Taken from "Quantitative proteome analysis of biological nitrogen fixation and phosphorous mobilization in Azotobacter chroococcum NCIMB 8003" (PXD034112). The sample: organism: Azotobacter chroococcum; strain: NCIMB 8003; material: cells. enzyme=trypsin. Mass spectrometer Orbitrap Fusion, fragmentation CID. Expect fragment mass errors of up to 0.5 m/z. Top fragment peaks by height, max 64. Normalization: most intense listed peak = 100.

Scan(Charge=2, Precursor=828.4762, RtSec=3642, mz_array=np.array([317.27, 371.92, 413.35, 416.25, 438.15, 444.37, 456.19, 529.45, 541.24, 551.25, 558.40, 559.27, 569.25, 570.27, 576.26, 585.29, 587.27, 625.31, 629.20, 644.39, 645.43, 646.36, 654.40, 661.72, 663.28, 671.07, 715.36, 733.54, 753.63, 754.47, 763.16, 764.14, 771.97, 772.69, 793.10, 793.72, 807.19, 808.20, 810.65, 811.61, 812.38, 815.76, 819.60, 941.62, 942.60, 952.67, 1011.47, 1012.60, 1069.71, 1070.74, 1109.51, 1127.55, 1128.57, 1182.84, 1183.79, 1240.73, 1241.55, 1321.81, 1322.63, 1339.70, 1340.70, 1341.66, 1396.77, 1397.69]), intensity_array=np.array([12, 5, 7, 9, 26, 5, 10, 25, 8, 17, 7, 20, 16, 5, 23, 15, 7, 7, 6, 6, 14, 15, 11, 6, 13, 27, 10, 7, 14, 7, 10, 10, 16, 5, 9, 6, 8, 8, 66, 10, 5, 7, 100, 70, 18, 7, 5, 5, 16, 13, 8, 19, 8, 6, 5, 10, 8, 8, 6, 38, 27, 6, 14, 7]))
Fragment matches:
- y3, 317.27
- y4, 416.25
- b5-H2O, 456.19
- y5, 529.45
- a6, 559.27
- b6-H2O, 569.25
- b6, 587.27
- y6, 644.39
- y13(2+), 671.07
- b7, 715.36
- b15(2+), 763.16
- prec-H2O(2+), 819.60
- y9, 941.62
- y9 isotope, 942.60
- b10, 1012.60
- y10, 1069.71
- y10 isotope, 1070.74
- b11-H2O, 1109.51
- b11, 1127.55
- b11 isotope, 1128.57
- y11, 1182.84
- y11 isotope, 1183.79
- b12, 1240.73
- b12 isotope, 1241.55
- b13-H2O, 1321.81
- b13, 1339.70
- b13 isotope, 1340.70
- b14, 1396.77
- b14 isotope, 1397.69
Possible peptides:
  EGEGTLKPSLDLVGKI: 0.99
Calculated mass: 1654.9142 Da
Cleavages seen: 10 of 15
Precursor neutral mass: 1654.938 Da